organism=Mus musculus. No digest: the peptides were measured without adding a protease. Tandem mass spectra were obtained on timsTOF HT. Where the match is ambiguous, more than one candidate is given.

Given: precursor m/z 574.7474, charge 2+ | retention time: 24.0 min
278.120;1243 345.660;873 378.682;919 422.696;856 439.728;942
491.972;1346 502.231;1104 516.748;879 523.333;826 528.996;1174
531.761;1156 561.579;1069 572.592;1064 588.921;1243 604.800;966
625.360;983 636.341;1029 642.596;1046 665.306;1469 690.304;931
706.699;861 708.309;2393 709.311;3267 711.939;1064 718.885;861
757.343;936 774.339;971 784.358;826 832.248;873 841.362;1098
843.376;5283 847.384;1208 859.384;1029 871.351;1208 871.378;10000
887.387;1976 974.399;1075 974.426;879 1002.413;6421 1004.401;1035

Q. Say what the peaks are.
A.
  278.120 y2
  345.660 b5-H2O++
  690.304 b5-H2O
  708.309 b5
  847.384 y6
  871.378 b6
  974.426 a7
  1002.413 b7

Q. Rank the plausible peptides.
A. DWRYSYMQ
Confidence: 99%
Competing matches: -

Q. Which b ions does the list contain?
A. b5, b6 and b7.

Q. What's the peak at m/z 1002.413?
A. Assignment for m/z 1002.413: b7, i.e. the first 7 residues (DWRYSYM), charge 1+.